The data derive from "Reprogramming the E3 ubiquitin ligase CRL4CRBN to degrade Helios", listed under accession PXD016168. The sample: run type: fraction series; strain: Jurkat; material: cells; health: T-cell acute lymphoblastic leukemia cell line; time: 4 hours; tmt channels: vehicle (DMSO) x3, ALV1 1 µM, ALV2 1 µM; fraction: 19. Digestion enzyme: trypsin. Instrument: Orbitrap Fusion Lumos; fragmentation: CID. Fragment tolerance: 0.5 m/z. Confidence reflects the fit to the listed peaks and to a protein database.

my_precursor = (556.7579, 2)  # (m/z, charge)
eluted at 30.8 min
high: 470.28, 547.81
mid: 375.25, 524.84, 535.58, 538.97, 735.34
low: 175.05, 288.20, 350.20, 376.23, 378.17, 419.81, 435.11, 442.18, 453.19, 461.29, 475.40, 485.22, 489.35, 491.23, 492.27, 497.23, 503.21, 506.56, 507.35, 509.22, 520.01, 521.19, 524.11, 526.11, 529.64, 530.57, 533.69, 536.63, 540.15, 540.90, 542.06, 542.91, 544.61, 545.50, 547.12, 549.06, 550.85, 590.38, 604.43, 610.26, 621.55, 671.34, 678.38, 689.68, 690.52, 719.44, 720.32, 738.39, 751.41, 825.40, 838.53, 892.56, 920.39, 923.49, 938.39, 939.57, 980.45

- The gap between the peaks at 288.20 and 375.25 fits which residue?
  The distance between the peaks is 87.05, which fits the residue mass of serine (S), 87.03.

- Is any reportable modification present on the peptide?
  Yep: acetylation on the N-terminus and oxidation on M4.

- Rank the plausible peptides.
  (+42.01)-MTSM(+15.99)TQSLR (90%); alternatively (+42.01)-M(+15.99)TSMTQSLR (5%)

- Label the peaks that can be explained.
  175.05 y1
288.20 y2
375.25 y3
604.43 y5
751.41 y6
838.53 y7
470.28 y8(2+)
509.22 b4
610.26 b5
738.39 b6
825.40 b7
938.39 b8
485.22 y4-H2O
491.23 b4-H2O
720.32 b6-H2O
920.39 b8-H2O
547.81 parent-H2O(2+)
492.27 b4-H2O+i